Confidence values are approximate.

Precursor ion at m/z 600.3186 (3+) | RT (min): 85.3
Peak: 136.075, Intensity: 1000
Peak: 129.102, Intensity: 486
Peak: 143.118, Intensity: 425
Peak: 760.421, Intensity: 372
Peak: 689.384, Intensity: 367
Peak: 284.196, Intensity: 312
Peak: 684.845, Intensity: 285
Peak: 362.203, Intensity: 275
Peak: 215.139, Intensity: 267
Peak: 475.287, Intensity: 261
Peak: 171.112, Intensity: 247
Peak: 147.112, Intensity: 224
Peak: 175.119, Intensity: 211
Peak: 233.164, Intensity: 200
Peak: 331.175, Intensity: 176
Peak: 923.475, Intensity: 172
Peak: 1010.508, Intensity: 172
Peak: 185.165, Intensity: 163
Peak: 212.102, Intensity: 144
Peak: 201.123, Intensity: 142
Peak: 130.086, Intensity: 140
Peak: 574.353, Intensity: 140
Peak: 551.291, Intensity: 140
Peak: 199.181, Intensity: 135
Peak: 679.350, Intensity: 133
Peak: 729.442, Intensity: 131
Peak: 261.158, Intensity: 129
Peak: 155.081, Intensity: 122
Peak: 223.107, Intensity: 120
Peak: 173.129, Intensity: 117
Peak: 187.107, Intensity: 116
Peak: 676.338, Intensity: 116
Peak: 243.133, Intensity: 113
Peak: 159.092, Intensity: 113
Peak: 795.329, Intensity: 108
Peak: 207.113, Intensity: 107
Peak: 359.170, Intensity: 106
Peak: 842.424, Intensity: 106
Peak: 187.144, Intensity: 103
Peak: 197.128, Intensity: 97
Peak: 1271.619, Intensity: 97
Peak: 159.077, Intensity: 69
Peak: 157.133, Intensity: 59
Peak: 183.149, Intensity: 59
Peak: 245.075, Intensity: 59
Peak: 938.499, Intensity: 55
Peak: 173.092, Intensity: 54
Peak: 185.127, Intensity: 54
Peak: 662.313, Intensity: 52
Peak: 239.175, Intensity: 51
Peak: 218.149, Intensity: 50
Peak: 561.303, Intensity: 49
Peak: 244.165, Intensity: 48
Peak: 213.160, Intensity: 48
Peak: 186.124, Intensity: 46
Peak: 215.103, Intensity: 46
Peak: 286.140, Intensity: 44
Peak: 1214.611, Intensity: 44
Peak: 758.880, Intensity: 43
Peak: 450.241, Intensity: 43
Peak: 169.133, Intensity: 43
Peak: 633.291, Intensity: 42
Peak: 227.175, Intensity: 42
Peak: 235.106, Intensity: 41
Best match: GIIFPGGFSYADVLGSAK, probability 99%
PTMs: none
Molecular formula: C85H127N19O24
Organism: Nasonia vitripennis
Neutral mass: 1797.934 Da
Peak annotations: y(1)-18 = 129.102 | y(1)-17 = 130.086 | imm Y = 136.075 | a(2) = 143.118 | y(1) = 147.112 | internal PG = 155.081 | internal SA = 159.077 | b(2) = 171.112 | y(4)-17^2 = 173.092 | internal VL-28 = 185.165 | internal DV-28 = 187.107 | internal II-28 = 199.181 | y(2)-17 = 201.123 | internal FS-28 = 207.113 | internal PGG = 212.102 | internal VL = 213.160 | internal DV = 215.103 | y(2) = 218.149 | internal II = 227.175 | internal IF-28 = 233.164 | internal FS = 235.106 | internal IF = 261.158 | b(3) = 284.196 | internal ADV = 286.140 | internal FPGG = 359.170 | y(4) = 362.203 | y(5) = 475.287 | y(6) = 574.353 | y(14)-17^2 = 676.338 | y(14)^2 = 684.845 | y(7) = 689.384 | y(8) = 760.421 | y(9) = 923.475 | y(10) = 1010.508 | y(12) = 1214.611 | y(13) = 1271.619

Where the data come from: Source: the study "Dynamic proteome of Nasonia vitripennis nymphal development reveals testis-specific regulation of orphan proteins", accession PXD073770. The biological material was derived from Nasonia vitripennis. Digestion: trypsin. Data were collected on Q Exactive HF.